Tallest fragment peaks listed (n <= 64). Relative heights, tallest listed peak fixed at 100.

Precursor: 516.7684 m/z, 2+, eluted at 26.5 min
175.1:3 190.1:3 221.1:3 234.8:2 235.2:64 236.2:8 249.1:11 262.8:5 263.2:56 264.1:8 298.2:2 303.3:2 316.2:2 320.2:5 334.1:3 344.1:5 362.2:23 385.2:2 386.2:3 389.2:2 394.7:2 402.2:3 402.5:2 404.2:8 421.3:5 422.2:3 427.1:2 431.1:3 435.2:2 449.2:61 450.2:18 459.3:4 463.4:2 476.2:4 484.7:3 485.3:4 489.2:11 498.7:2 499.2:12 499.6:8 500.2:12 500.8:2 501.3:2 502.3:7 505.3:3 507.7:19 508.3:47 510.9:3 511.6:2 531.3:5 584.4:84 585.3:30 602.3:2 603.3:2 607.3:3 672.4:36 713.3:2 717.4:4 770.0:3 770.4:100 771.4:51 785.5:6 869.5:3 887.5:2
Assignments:
y4: 386.2
y6: 584.4
y8: 770.4
y9: 869.5
b2: 263.2
b3: 320.2
b4: 449.2
b4-H2O: 431.1
a2: 235.2
precursor-H2O^2: 507.7
b4+i: 450.2
y6+i: 585.3
y8+i: 771.4
Possible peptides:
1. YVGEPTPAAK (0.99)
PTMs: none
Monoisotopic mass: 1031.5288 Da
Error: -6.3 ppm
Explained intensity: 62%
Backbone bonds with an ion: 5 of 9
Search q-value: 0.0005
From protein: Tryptophan-rich sensory protein (AB1Y20_006676, A0AB34J1G4)
Protein positions: 39-48
Taxon: Prymnesium parvum
Precursor neutral mass: 1031.522 Da
Residues whose order the peaks leave open: P5-T6, P7-K10

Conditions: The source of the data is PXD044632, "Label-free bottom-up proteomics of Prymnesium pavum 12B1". The origin of the sample is Prymnesium parvum. The sample: strain: 12B1; material: lyophilized cell pellet; extract: tryptic peptides (urea/SDS lysate). Proteins were digested with trypsin. Fragment spectra were generated by CID and measured on Orbitrap Fusion. Fragment tolerance: 0.5 m/z.